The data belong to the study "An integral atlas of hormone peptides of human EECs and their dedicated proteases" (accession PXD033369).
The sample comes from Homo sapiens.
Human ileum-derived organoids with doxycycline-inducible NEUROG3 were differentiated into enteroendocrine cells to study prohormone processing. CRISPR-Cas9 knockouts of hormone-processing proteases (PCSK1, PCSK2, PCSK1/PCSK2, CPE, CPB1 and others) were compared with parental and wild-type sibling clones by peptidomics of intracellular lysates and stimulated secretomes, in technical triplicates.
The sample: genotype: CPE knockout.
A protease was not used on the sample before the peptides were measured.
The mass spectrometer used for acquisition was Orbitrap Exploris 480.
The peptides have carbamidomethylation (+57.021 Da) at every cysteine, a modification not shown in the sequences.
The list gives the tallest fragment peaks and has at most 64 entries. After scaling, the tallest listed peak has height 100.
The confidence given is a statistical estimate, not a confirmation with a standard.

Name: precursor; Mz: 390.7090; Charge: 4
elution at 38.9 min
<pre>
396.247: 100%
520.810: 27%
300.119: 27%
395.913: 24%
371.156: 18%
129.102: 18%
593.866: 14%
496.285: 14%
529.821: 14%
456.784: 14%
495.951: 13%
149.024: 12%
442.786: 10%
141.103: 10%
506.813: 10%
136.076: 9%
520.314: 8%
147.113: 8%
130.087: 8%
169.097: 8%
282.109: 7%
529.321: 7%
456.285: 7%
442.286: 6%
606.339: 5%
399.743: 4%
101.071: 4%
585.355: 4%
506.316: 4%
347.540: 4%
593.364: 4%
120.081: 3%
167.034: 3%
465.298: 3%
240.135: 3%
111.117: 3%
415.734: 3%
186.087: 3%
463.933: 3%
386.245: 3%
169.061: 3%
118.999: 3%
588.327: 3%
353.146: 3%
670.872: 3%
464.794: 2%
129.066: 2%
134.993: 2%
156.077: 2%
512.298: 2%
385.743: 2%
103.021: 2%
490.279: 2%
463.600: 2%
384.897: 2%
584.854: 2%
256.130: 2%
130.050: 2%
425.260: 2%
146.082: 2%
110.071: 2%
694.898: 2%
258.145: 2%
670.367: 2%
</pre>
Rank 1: GQYGNPLNKYIRH
Confidence: 90%
Mods: none; Monoisotopic mass: 1558.8005 Da; Intensity explained: 14%; Bond coverage: 7 of 12; Precursor neutral mass: 1558.807 Da; Order not fixed by the main ion series: G1-Q2, G4-N5, P6-L7, N8-K9, I11-R12
Annotated peaks: 156.077 y1, 425.260 y3, 588.327 y4, 415.734 y6^2, 520.810 y8^2, 347.540 y8^3, 606.339 y10^2, 186.087 b2, 512.298 y8-NH3^2, 169.061 b2-NH3, 101.071 imm(Q), 110.071 imm(H), 136.076 imm(Y)